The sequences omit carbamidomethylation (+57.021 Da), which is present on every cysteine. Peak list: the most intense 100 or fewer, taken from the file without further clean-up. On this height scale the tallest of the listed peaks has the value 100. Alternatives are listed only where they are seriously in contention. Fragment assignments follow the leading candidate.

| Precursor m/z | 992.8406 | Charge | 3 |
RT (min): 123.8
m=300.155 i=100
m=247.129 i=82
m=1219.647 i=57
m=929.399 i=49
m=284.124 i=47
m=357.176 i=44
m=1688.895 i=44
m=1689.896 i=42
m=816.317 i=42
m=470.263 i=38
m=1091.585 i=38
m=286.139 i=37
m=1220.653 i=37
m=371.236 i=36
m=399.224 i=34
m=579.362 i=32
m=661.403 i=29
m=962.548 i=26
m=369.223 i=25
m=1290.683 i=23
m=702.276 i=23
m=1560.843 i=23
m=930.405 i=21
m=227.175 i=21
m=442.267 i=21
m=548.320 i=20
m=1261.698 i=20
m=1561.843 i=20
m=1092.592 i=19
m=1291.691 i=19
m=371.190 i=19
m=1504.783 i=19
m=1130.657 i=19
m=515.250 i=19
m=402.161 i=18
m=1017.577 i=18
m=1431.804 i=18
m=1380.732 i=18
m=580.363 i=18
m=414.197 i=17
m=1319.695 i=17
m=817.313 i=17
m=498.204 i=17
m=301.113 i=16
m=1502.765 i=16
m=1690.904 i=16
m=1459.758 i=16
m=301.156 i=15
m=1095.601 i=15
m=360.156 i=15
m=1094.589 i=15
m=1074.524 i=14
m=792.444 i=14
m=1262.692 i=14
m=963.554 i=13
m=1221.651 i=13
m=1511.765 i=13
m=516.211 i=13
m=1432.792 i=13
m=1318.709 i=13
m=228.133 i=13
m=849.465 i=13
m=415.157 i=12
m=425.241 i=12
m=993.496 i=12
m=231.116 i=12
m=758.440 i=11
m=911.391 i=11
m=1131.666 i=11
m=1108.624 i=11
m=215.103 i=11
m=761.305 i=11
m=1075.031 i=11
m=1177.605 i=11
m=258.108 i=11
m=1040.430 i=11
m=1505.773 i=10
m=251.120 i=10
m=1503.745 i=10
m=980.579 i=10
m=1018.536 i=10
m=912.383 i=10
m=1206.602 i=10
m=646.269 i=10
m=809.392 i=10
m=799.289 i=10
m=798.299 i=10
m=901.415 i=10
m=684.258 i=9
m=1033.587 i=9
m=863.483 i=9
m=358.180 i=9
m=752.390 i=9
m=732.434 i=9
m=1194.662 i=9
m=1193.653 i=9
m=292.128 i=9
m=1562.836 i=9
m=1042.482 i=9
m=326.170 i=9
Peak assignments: y2+ +ID (247.129); b3+ +LAD (300.155); b4+ +V (399.224); b5+ +A (470.263); b10+ (1017.577); b11+ +I (1130.657); b12+ +M (1261.698); b13+ +G (1318.709); b14+ +L (1431.804); b15+ +E (1560.843); b16+ +Q (1688.895); a5+ (442.267); internal-PAD (284.124); internal-ADV (286.139); internal-GEN (301.113); internal-ENL (357.176); internal-LEQ (371.190); internal-TGEN (402.161); internal-GENL (414.197); internal-PADMT (516.211); internal-PSILH (548.320); internal-PSILHI (661.403); b3+ isotope (301.156); internal-ENL isotope (358.180); b11+ isotope (1131.666); b12+ isotope (1262.692); b15+ isotope (1561.843); b15+ 2nd isotope (1562.836); b16+ isotope (1689.896); b16+ 2nd isotope (1690.904)
Peptide call: LADVAPSILHIMGLEQPADMTGENLIID
How sure: high, 90%
Calculated monoisotopic mass: 2975.4984 Da | Bonds covered: 11 of 27 | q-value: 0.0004 | Residues whose order the peaks leave open: L1-D3, P6-H10, P17-I26, I27-D28

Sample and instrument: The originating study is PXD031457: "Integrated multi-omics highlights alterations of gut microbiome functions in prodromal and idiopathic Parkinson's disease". Sample conditions: organism: human gut metagenome; material: feces. The enzyme used for digestion was trypsin. Data acquired on Q Exactive HF.